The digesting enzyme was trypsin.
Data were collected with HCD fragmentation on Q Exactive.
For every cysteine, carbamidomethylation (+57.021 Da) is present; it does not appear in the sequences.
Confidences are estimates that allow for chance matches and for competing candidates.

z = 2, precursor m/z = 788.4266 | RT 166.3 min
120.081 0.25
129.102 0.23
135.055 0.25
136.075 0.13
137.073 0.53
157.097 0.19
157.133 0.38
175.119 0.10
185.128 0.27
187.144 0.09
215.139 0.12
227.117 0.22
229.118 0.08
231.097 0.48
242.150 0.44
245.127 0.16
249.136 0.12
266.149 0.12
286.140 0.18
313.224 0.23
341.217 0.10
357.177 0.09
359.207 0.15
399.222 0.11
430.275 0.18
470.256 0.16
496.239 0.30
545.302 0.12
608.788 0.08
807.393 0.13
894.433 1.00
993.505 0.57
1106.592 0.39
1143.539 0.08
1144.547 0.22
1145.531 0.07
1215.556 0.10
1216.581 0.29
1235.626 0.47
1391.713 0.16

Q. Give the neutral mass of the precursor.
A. Mass (neutral) 1574.839 Da, computed as (m/z − 1.00728) × 2.

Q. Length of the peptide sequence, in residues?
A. The peptide has 15 residues.

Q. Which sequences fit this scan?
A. AIGVELVSFDDALAR
Estimated confidence: 99%

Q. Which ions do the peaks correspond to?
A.
* 120.081 = Imm-F
* 129.102 = internal GV-CO
* 157.097 = internal GV
* 157.133 = a2
* 175.119 = y1
* 185.128 = b2
* 229.118 = internal VE
* 242.150 = b3
* 286.140 = internal GVE
* 313.224 = a4
* 341.217 = b4
* 399.222 = internal IGVE
* 430.275 = y4
* 470.256 = b5
* 545.302 = y5
* 807.393 = y7
* 894.433 = y8
* 993.505 = y9
* 1106.592 = y10
* 1235.626 = y11
* 1391.713 = y13